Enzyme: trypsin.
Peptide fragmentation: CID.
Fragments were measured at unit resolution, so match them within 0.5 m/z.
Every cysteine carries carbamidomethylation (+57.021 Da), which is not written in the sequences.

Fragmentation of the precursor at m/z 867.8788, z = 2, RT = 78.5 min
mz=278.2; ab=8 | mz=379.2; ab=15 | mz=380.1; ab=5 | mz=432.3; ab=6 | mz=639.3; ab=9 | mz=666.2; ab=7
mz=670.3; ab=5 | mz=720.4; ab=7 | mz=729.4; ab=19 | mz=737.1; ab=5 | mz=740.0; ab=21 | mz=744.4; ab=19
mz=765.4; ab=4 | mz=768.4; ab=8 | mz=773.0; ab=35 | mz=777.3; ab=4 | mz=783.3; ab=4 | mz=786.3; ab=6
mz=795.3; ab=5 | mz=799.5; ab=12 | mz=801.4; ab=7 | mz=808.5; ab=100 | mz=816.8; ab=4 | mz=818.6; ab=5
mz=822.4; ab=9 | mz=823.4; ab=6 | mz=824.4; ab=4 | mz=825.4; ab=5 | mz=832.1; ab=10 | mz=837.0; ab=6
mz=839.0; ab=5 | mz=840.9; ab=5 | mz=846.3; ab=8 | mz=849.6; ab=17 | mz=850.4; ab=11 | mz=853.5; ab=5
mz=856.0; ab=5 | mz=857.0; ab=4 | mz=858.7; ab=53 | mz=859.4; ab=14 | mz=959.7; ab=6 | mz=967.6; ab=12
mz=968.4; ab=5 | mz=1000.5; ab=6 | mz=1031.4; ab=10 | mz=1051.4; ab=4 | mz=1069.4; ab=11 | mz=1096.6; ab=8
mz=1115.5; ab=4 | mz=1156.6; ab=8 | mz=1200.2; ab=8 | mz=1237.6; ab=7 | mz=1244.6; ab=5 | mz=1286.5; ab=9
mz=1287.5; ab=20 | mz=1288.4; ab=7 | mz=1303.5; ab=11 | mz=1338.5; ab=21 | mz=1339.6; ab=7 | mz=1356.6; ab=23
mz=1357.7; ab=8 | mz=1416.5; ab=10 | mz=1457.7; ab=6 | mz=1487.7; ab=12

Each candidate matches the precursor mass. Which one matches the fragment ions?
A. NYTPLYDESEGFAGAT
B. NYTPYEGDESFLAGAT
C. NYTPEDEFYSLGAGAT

B, sequence NYTPYEGDESFLAGAT.

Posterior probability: 99%
Peak assignments:
- b(2), 278.2
- b(3), 379.2
- b(3) M+1, 380.1
- y(5), 432.3
- b(5), 639.3
- y(7), 666.2
- b(6), 768.4
- y(8)-H2O, 777.3
- y(8), 795.3
- b(7)-NH3, 808.5
- b(7), 825.4
- precursor-H2O²⁺, 858.7
- y(10), 967.6
- y(10) M+1, 968.4
- b(9)-H2O, 1051.4
- b(9), 1069.4
- y(11), 1096.6
- b(10), 1156.6
- b(11)-NH3, 1286.5
- b(11), 1303.5
- y(13)-H2O, 1338.5
- y(13)-H2O M+1, 1339.6
- y(13), 1356.6
- y(13) M+1, 1357.7
- b(12), 1416.5
- y(14), 1457.7
- b(13), 1487.7